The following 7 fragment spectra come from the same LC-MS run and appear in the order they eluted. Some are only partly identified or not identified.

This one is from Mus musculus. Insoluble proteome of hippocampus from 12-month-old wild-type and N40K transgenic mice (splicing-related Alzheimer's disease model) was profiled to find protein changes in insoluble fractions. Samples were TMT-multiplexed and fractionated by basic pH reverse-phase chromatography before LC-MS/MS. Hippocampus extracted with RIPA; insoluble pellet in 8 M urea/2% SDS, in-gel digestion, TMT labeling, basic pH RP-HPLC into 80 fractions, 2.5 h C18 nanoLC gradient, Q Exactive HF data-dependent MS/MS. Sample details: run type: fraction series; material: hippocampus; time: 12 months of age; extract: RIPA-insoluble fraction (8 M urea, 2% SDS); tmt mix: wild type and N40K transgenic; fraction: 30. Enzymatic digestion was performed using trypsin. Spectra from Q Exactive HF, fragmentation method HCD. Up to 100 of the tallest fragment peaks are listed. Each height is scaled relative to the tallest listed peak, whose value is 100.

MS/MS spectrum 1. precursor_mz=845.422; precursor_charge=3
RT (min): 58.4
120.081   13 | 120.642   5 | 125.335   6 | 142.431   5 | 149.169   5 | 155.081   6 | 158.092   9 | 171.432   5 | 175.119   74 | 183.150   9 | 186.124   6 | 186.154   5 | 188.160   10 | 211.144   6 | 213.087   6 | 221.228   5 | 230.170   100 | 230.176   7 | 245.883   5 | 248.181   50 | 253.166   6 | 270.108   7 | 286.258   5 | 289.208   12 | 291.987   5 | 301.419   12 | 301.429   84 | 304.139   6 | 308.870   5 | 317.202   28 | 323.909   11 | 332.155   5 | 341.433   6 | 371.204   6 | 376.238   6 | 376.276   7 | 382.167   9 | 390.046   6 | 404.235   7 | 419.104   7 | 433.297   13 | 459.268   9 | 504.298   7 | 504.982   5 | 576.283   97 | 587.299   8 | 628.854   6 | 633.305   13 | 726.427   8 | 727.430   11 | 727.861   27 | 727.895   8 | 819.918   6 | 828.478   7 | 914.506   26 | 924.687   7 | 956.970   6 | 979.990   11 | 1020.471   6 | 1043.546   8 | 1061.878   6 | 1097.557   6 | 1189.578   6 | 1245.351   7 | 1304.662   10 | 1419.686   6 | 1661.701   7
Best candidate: [TMT6plex]-SSGDGPDLRDNFESTGPLANVR as its M+1 isotope [near certain]
Ions assigned:
120.081	F immonium
158.092	y1-NH3
175.119	y1
230.170	tag ion
270.108	internal DGP
289.208	a1
317.202	b1
371.204	y3-NH3
376.238	a2
404.235	b2
459.268	y4
576.283	b4
587.299	y11-NH3²⁺
633.305	b5
726.427	y7
727.430	y7 13C
914.506	y9
1043.546	y10
1304.662	y12
1419.686	y13

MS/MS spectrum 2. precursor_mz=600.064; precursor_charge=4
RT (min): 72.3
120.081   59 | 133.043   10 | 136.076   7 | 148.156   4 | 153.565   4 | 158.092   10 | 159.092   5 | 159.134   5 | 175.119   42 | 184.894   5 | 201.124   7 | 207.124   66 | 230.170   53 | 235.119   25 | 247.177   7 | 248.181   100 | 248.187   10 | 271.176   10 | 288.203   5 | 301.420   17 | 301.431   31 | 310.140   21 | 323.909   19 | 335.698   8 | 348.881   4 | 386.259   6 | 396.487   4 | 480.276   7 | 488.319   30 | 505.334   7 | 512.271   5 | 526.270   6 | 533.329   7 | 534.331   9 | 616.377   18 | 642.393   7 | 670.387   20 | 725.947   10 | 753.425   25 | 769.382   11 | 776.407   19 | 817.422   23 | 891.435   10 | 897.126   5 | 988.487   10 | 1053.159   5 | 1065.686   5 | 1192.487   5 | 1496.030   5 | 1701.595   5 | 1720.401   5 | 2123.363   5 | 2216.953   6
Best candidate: [TMT6plex]-GVFHM[Oxidation]PHFIPPDC[Carbamidomethyl]QSLLR as its M+1 isotope [near certain]
Ions assigned:
120.081	F immonium
133.043	C(cam) immonium
158.092	y1-NH3
175.119	y1
230.170	tag ion
271.176	y2-NH3
288.203	y2
310.140	internal PPD
335.698	b4²⁺
386.259	b2
488.319	y4
505.334	a3
526.270	b7²⁺
533.329	b3
534.331	b3 13C
616.377	y5
642.393	a4
670.387	b4
753.425	b5-CH4SO
776.407	y6
817.422	b5
891.435	y7
988.487	y8

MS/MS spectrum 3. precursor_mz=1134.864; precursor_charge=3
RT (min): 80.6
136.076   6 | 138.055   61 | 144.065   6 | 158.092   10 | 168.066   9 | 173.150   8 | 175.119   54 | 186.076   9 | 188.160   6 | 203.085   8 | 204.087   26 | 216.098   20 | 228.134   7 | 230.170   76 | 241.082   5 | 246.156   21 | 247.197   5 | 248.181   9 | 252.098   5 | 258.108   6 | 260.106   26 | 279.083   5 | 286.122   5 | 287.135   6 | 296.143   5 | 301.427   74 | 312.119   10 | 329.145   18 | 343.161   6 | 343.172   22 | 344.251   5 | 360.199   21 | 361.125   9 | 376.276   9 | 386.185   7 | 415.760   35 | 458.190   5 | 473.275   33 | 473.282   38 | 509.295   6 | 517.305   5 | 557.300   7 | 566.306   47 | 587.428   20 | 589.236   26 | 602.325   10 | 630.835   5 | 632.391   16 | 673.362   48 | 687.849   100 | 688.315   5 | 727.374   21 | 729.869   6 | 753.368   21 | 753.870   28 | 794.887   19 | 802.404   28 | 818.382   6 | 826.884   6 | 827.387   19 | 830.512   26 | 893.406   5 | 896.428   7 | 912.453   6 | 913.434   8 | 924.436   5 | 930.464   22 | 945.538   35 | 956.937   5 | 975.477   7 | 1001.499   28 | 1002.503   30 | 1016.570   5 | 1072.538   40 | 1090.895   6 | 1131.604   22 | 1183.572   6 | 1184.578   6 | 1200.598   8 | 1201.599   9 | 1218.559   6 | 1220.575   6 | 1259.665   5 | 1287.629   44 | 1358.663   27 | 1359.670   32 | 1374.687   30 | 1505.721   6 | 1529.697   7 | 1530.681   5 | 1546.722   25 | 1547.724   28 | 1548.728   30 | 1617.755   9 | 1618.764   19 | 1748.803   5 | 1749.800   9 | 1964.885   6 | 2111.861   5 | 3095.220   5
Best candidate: [TMT6plex]-K[TMT6plex]QDDADQDMM[Oxidation]MAGMASQAAQEAELNAR as its M+2 isotope [near certain]
Ions assigned:
158.092	y1-NH3
175.119	y1
203.085	internal MA
216.098	internal SQ
228.134	internal LN
230.170	tag ion
246.156	y2
258.108	internal QE
260.106	internal MAG
279.083	internal MM[Oxidation]
287.135	internal ASQ
329.145	internal AQE
343.172	y3-NH3
360.199	y3
415.760	b3²⁺
458.190	internal QEAE
473.275	b4²⁺
473.282	y4
557.300	b6-H2O²⁺
566.306	b6²⁺
587.428	b1
602.325	y5
673.362	y6
687.849	b8²⁺
753.368	b9²⁺
753.870	b9²⁺ 13C
802.404	y7
826.884	b10²⁺
827.387	b10²⁺ 13C
830.512	b3
912.453	y8-H2O
913.434	y8-NH3
930.464	y8
945.538	b4
1001.499	y9
1002.503	y9 13C
1016.570	b5
1072.538	y10
1131.604	b6
1183.572	y11-NH3
1184.578	y11-NH3 13C
1200.598	y11
1201.599	y11 13C
1259.665	b7
1287.629	y12
1358.663	y13
1359.670	y13 13C
1374.687	b8
1505.721	b9
1529.697	y15-NH3
1546.722	y15
1547.724	y15 13C
1548.728	y15 13C2
1617.755	y16
1618.764	y16 13C
1748.803	y17
1749.800	y17 13C

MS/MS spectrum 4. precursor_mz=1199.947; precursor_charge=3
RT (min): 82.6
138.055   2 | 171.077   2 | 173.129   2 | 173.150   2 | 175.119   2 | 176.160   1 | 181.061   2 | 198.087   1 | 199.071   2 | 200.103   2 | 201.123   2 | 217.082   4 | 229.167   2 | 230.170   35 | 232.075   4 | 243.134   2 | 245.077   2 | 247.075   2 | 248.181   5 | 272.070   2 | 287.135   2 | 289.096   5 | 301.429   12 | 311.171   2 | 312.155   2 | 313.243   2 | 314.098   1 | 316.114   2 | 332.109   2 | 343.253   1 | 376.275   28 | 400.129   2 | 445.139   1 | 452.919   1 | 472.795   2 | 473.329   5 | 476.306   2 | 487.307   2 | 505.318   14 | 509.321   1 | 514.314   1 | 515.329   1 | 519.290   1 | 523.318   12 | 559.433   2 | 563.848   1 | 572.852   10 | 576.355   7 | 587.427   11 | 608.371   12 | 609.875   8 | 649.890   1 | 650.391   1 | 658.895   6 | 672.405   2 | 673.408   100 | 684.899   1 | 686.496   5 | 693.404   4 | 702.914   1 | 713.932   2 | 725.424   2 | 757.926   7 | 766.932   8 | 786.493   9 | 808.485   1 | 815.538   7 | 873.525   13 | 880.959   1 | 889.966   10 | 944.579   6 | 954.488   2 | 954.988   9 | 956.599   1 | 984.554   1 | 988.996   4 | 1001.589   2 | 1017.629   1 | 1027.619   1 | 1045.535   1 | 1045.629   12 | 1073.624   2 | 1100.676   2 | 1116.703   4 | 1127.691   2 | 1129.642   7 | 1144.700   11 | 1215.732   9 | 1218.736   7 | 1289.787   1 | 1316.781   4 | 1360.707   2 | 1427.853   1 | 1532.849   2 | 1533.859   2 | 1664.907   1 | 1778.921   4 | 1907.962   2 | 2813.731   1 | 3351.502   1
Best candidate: [TMT6plex]-K[TMT6plex]VEETVATSEMDESLEC[Carbamidomethyl]AGAQSLPAEK[TMT6plex] as its M+1 isotope [near certain]
Ions assigned:
173.129	internal TV-CO
199.071	internal SE-H2O
200.103	internal AQ
201.123	internal TV
217.082	internal SE
230.170	tag ion
232.075	internal C[Carbamidomethyl]A
243.134	internal LE
245.077	internal DE
247.075	internal MD
287.135	internal AQS
289.096	internal C[Carbamidomethyl]AG
314.098	internal DES-H2O
332.109	internal DES
376.275	y1
472.795	b4²⁺
487.307	y2-H2O
505.318	y2
514.314	b5-H2O²⁺
523.318	b5²⁺
559.433	a1
563.848	b6-H2O²⁺
572.852	b6²⁺
576.355	y3
587.427	b1
608.371	b7²⁺
649.890	b8-H2O²⁺
650.391	b8-H2O²⁺ 13C
658.895	b8²⁺
673.408	y4
686.496	b2
693.404	b9-H2O²⁺
757.926	b10-H2O²⁺
766.932	b10²⁺
786.493	y5
815.538	b3
873.525	y6
880.959	b12-H2O²⁺
889.966	b12²⁺
944.579	b4
954.488	b13²⁺
954.988	b13²⁺ 13C
984.554	y7-NH3
988.996	b14-H2O²⁺
1001.589	y7
1017.629	a5
1027.619	b5-H2O
1045.535	b15-H2O²⁺
1045.629	b5
1116.703	a6
1129.642	y9
1144.700	b6
1215.732	b7
1316.781	b8
1360.707	y11
1532.849	b10
1533.859	b10 13C
1778.921	b12
1907.962	b13

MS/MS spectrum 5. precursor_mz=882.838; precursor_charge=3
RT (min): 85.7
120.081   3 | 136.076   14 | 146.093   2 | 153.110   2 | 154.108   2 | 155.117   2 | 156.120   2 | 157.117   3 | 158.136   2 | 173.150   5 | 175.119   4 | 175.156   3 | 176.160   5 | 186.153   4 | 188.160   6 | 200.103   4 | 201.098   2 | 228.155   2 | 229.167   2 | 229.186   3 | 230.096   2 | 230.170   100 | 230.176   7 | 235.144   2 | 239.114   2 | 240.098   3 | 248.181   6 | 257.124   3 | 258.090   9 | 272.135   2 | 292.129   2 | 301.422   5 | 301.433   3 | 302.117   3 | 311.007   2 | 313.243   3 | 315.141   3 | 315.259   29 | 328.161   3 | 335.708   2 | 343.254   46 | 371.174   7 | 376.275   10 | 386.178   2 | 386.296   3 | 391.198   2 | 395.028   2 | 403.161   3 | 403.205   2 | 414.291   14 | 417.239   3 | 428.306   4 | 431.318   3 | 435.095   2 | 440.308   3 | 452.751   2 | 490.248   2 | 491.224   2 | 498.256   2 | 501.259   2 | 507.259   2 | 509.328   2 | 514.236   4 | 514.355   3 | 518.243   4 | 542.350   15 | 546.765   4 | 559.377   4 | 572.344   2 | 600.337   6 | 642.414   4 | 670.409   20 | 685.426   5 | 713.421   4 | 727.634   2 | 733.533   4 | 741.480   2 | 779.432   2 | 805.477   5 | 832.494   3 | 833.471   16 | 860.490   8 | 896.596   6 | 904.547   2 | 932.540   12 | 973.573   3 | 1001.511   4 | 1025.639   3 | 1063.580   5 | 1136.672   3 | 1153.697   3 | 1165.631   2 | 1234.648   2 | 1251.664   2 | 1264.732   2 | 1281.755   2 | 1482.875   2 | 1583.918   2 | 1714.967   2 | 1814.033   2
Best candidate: [TMT6plex]-LAQQYVMTSLQQEYK[TMT6plex]K[TMT6plex] as its M+1 isotope [near certain]
Ions assigned:
136.076	Y immonium
230.170	tag ion
315.259	a1
328.161	internal AQQ
343.254	b1
376.275	y1
386.296	a2
391.198	internal QYV
414.291	b2
491.224	internal AQQY
514.355	a3
542.350	b3
642.414	a4
670.409	b4
733.533	y2
805.477	a5
833.471	b5
896.596	y3
904.547	a6
932.540	b6
1025.639	y4
1063.580	b7
1136.672	y5-NH3
1153.697	y5
1251.664	b9
1264.732	y6-NH3
1281.755	y6

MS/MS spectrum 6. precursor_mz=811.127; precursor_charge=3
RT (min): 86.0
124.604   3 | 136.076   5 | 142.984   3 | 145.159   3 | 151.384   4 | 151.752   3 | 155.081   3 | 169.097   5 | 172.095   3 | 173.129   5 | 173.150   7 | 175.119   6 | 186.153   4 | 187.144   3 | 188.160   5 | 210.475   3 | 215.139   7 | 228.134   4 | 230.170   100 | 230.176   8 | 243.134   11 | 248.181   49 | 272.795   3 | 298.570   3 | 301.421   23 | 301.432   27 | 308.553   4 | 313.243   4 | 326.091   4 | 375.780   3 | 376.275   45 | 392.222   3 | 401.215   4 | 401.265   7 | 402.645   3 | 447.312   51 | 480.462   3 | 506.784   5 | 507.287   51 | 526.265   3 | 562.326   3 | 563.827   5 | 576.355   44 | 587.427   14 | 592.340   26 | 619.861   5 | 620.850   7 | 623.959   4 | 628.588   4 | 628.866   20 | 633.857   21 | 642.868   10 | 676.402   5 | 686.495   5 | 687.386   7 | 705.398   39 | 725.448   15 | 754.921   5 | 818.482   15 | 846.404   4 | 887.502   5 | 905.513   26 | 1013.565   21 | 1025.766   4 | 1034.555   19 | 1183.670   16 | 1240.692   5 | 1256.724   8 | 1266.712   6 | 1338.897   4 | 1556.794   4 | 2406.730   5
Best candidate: [TMT6plex]-K[TMT6plex]VDDD[Dehydrated]LGTIESLEEAK[TMT6plex] [toss-up]; alternatively [TMT6plex]-K[TMT6plex]VDD[Dehydrated]DLGTIESLEEAK[TMT6plex] [toss-up]
The fragments leave the site open.
Ions assigned, taking the likeliest candidate:
187.144	internal TI-CO
215.139	internal TI
230.170	tag ion
243.134	internal IE
376.275	y1
401.265	b3²⁺
447.312	y2
507.287	b5²⁺
563.827	b6²⁺
576.355	y3
587.427	b1
592.340	b7²⁺
633.857	b8-H2O²⁺
642.868	b8²⁺
686.495	b2
687.386	y4-H2O
705.398	y4
754.921	b10-H2O²⁺
818.482	y5
887.502	y6-H2O
905.513	y6
1013.565	b5
1034.555	y7
1183.670	b7
1266.712	b8-H2O

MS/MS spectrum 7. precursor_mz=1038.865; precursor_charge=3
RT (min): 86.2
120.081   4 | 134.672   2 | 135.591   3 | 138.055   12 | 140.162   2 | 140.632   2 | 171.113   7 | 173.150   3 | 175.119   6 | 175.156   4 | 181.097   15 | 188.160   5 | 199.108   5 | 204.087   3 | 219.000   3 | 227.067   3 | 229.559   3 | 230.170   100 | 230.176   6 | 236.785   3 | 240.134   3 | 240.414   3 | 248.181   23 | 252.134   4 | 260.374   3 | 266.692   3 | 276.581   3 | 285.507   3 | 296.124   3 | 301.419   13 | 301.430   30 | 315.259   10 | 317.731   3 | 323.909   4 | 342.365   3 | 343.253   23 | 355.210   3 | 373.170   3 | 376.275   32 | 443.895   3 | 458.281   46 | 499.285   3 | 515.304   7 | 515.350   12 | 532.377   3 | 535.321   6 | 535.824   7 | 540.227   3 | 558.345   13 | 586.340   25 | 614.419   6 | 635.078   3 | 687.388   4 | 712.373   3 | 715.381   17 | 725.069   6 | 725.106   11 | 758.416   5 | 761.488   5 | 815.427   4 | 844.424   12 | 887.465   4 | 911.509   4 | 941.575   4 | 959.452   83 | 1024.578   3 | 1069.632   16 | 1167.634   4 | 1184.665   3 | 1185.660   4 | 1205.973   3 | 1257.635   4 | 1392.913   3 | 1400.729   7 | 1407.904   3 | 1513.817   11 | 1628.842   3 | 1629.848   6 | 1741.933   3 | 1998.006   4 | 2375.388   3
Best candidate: [TMT6plex]-IDGAEEDPTAGSLDLSEDQYFVRK[TMT6plex] as its M+1 isotope [near certain]
Ions assigned:
120.081	F immonium
171.113	internal PT-CO
181.097	internal PT-H2O
199.108	internal PT
230.170	tag ion
266.692	y2²⁺
315.259	a1
343.253	b1
373.170	internal GSLD
376.275	y1
458.281	b2
515.304	b3
515.350	y2-NH3
532.377	y2
535.321	y6²⁺
535.824	y6²⁺ 13C
558.345	a4
586.340	b4
614.419	y3-NH3
687.388	a5
715.381	b5
761.488	y4-NH3
844.424	b6
941.575	y5
959.452	b7
1069.632	y6
1167.634	y7-NH3
1184.665	y7
1185.660	y7 13C
1400.729	y9
1513.817	y10
1628.842	y11
1629.848	y11 13C
1741.933	y12